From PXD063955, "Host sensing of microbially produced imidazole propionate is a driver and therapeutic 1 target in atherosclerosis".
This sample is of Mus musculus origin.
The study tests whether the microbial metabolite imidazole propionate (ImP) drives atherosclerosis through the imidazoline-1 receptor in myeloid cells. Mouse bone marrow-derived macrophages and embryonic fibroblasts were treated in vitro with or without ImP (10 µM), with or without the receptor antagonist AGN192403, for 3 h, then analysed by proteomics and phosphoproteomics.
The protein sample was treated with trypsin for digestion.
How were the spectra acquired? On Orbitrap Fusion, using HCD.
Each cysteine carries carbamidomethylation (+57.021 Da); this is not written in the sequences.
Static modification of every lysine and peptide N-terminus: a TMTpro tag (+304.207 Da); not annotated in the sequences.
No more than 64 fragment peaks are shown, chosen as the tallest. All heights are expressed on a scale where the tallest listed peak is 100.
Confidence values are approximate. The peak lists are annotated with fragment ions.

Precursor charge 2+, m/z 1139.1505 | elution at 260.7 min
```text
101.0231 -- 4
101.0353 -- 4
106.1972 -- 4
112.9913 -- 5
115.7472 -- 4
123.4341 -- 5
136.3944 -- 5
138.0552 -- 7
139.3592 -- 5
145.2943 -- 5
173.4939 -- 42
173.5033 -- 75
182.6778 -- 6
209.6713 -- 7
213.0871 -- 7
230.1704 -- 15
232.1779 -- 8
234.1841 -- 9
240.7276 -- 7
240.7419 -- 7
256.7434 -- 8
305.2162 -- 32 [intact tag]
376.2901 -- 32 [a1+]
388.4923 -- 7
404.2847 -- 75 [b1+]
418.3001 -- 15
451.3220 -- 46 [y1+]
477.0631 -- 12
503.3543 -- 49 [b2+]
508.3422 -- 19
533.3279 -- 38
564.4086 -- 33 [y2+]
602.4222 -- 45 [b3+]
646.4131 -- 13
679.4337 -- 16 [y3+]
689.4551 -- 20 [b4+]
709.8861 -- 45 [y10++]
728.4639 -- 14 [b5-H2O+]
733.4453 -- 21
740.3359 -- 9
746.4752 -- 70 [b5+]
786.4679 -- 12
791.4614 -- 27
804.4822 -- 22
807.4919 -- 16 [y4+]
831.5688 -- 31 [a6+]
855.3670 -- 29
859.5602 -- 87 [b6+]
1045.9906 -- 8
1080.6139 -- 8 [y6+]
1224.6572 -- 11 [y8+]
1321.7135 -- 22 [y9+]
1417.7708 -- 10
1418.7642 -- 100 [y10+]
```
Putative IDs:
- VVVSGLPPSGSWQDLK: probable
Calculated mass: 2276.3026 Da | Mass error: -7.1 ppm | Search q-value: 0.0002 | Protein match: Serine/arginine-rich splicing factor 1 (Srsf1, Q6PDM2) | Residues: 123-138 | Residues whose order the peaks leave open: S9-G10, S11-W12